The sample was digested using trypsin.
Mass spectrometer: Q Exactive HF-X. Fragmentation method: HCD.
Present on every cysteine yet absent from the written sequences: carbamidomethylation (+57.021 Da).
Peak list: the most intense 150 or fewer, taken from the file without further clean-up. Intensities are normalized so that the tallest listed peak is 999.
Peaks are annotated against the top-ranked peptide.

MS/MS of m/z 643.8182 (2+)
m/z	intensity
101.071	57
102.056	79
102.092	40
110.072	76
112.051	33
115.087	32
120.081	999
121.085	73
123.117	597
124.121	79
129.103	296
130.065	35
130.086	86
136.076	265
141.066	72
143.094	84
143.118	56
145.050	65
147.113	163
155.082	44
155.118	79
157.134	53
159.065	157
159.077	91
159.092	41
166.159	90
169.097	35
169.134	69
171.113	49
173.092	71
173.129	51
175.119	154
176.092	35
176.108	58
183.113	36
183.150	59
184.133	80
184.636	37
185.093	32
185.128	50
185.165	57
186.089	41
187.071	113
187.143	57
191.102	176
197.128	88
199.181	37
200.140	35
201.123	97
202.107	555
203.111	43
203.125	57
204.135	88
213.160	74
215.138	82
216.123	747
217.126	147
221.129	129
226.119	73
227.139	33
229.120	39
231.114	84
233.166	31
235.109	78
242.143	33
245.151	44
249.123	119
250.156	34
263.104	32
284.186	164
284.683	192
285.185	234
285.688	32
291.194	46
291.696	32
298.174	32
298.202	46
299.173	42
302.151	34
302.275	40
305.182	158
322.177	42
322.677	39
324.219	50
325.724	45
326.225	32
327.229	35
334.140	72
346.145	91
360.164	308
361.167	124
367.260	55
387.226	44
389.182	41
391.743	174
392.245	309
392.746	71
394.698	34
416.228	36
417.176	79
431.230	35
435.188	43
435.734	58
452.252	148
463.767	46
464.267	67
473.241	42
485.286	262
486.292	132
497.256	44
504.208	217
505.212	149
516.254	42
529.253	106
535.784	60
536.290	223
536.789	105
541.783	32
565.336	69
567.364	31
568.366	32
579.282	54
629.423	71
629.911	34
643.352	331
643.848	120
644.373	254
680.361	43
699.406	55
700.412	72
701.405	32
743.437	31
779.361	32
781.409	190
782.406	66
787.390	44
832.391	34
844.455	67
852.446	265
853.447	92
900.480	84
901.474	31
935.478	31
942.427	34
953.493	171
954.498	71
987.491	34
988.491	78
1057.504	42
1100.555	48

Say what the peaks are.
147.11 y1 +K
204.14 y2 +G
305.18 y3 +T
452.25 y4 +F
565.34 y5 +I
680.36 y6 +D
781.41 y7 +T
852.45 y8 +A
953.49 y9 +T
1100.56 y10 +F
187.07 b2 +AN(+0.98)
334.14 b3 +F
435.19 b4 +T
129.10 y1-H2O
130.09 y1-NH3
935.48 y9-H2O
541.78 y10-H2O++
417.18 b4-H2O
159.08 a2
120.08 imm. F
121.09 imm. F iso1
782.41 y7 iso1
853.45 y8 iso1
954.50 y9 iso1

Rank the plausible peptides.
* AN(+0.98)FTATDIFTGK	0.98